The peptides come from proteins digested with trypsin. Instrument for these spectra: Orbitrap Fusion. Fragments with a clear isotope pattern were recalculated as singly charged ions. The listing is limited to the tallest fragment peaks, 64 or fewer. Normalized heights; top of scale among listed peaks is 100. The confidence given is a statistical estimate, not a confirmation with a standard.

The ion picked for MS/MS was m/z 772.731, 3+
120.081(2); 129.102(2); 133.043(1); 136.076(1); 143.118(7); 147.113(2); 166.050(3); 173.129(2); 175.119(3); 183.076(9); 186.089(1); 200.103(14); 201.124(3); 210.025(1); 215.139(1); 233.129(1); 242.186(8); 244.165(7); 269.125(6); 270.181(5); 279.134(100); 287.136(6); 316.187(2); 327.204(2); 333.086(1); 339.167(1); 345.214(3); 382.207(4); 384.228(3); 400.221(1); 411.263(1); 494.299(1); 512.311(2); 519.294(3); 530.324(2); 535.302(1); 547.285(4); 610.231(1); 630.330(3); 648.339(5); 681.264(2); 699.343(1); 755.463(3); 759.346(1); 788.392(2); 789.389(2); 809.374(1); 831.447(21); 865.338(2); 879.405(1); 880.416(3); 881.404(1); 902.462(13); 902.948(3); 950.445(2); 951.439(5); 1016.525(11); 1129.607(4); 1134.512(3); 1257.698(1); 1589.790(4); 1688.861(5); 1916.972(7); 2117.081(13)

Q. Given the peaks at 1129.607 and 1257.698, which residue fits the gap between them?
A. The residue matching the gap of 128.091 is lysine (K), residue mass 128.095.

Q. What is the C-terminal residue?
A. Arginine [R].

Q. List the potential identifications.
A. AQSLIDVC[+57.0215]GDKLNAPAQNFVR [99%]

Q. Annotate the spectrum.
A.
831.447	y7
200.103	b2
2117.081	y19
1016.525	y9
183.076	b2-NH3
1916.972	y17
287.136	b3
269.125	b3-H2O
1688.861	y15
1129.607	y10
382.207	b4-H2O
1589.790	y14
175.119	y1
120.081	imm. F
333.086	internal C[+57.0215]GD
1257.698	y11
535.302	y4
699.343	b13-NH3++
400.221	b4
133.043	imm. C(cam)

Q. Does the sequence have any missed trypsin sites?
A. The enzyme failed to cut after K11, giving a count of 1.